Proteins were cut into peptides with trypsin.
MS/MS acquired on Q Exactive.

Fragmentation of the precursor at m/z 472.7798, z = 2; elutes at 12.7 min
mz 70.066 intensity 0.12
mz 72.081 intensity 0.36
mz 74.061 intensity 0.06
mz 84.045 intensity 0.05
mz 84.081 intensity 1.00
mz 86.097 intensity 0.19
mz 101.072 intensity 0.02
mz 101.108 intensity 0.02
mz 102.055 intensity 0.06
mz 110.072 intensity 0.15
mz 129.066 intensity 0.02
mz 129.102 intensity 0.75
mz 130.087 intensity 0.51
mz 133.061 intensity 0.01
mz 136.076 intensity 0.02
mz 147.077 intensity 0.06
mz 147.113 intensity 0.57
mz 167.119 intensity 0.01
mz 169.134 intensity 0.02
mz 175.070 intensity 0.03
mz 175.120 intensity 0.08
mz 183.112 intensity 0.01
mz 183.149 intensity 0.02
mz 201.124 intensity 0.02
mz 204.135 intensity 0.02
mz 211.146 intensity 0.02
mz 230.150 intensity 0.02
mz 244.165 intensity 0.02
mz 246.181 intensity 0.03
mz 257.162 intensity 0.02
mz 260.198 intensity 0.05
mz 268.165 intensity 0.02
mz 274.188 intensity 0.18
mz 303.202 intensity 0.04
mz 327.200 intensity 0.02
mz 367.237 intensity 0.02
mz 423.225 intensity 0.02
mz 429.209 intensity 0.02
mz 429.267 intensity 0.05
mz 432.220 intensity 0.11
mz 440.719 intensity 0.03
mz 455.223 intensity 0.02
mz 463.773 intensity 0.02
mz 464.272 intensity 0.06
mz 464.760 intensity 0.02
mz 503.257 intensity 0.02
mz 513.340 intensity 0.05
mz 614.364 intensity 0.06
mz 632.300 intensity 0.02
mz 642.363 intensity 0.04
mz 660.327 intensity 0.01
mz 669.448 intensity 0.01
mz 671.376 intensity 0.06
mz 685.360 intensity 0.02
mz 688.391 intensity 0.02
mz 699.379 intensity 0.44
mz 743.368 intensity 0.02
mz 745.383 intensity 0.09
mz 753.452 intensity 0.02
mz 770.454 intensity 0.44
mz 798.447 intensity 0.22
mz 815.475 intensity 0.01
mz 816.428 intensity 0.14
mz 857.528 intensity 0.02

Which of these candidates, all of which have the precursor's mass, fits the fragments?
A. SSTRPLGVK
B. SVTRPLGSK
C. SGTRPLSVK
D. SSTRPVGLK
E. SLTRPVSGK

A

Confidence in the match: confident, 99%
Explained peaks: 70.066: imm(P) | 72.081: imm(V) | 74.061: imm(T) | 84.081: imm(K-NH3) | 86.097: imm(L/I) | 101.108: imm(K) | 129.102: y1-H2O | 130.087: y1-NH3 | 147.077: a2 | 147.113: y1 | 175.070: b2 | 183.149: internal PL-CO | 211.146: internal PL | 246.181: y2 | 268.165: internal PLG | 303.202: y3 | 429.267: y8++ | 432.220: b4 | 463.773: p-H2O++ | 464.272: p-NH3++ | 513.340: y5 | 614.364: a6 | 642.363: b6 | 669.448: y6 | 699.379: b7 | 753.452: y7-NH3 | 770.454: a8 | 798.447: b8 | 857.528: y8